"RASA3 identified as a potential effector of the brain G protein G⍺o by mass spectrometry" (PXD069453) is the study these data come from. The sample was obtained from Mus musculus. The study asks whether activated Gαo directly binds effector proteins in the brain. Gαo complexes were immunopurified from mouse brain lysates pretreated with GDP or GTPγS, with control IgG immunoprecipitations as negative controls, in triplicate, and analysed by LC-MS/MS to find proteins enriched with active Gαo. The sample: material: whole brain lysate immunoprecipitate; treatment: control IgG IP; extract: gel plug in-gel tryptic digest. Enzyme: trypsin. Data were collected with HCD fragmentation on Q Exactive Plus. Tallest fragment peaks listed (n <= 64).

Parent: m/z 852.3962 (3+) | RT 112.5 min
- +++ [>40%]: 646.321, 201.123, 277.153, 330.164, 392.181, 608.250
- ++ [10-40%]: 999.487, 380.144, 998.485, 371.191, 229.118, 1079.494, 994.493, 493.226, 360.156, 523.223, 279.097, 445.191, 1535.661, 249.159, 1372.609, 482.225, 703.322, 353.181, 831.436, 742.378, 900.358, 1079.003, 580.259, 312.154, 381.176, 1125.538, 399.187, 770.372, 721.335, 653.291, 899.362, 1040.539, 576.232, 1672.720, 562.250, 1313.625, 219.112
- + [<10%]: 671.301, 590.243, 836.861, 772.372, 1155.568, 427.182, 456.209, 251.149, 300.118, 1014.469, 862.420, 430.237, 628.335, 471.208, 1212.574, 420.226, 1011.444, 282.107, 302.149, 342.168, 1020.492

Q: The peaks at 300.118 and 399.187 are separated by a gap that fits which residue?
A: Observed 99.069, residue mass 99.068, matched to valine (V).

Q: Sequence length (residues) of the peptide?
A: It contains 22 residues.

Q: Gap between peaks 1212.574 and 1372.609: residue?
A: The separation is 160.035, consistent with cysteine (C) with carbamidomethylation at residue mass 160.031.

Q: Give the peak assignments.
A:
- 646.321: y5
- 371.191: a4
- 994.493: y8
- 1535.661: y12
- 1372.609: y11
- 831.436: y7
- 1079.003: y18++
- 381.176: b4-H2O
- 1125.538: y9
- 399.187: b4
- 770.372: b8
- 653.291: b7-H2O
- 1672.720: y13
- 671.301: b7
- 836.861: y13++
- 456.209: b5
- 300.118: b3
- 1212.574: y10
- 420.226: y3
- 282.107: b3-H2O
- 1020.492: b10

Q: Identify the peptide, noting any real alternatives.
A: [Gln->pyro-Glu]-QTSVGNTVLHYC[Carbamidomethyl]SMYGKPEC[Carbamidomethyl]LK, probability 99%

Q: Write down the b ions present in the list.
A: b3, b4, b5, b7, b8 and b10.

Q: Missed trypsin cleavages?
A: None.

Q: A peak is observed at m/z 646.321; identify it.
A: The peak at m/z 646.321 is assigned to y5, which represents the last 5 residues (PECLK), charge 1+.